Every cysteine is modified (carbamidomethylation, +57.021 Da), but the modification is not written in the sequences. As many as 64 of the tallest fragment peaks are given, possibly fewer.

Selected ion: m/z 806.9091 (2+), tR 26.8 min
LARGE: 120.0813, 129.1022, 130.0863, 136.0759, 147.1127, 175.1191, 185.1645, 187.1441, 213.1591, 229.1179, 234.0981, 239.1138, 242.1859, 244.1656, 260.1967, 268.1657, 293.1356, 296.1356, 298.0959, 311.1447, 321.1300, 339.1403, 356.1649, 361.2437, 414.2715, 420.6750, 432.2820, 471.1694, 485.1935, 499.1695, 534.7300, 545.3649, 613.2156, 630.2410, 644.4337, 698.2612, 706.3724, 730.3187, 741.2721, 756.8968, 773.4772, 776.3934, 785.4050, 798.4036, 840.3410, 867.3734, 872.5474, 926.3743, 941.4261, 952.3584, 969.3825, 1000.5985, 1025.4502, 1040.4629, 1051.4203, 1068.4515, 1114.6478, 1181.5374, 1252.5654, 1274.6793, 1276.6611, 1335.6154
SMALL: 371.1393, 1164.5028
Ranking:
- [Carbamyl]-GTHCNQVEVIATLK, 80%
- none of these, 20%
Identified fragments: 147.1127 y1, 260.1967 y2, 361.2437 y3, 432.2820 y4, 545.3649 y5, 644.4337 y6, 773.4772 y7, 872.5474 y8, 1000.5985 y9, 1114.6478 y10, 1274.6793 y11, 706.3724 y12^2+, 756.8968 y13^2+, 339.1403 b3, 499.1695 b4, 613.2156 b5, 741.2721 b6, 840.3410 b7, 420.6750 b7^2+, 969.3825 b8, 485.1935 b8^2+, 1068.4515 b9, 534.7300 b9^2+, 1181.5374 b10, 1252.5654 b11, 129.1022 y1-18, 130.0863 y1-17, 242.1859 y2-18, 414.2715 y4-18, 321.1300 b3-18, 952.3584 b8-17, 1051.4203 b9-17, 1164.5028 b10-17, 1335.6154 b12-18, 311.1447 a3, 1040.4629 a9, 798.4036 precursor-17^2+, 185.1645 int(VI-28), 213.1591 int(VI), 229.1179 int(VE), 239.1138 int(TH), 298.0959 int(HC)

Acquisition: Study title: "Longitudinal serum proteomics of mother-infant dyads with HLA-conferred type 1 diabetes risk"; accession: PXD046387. Species: Homo sapiens. Sample conditions: material: serum; clinical group: HLA-conferred type 1 diabetes risk; time: time of delivery. Enzyme used for proteolysis: trypsin. Acquisition: HCD on Q Exactive HF.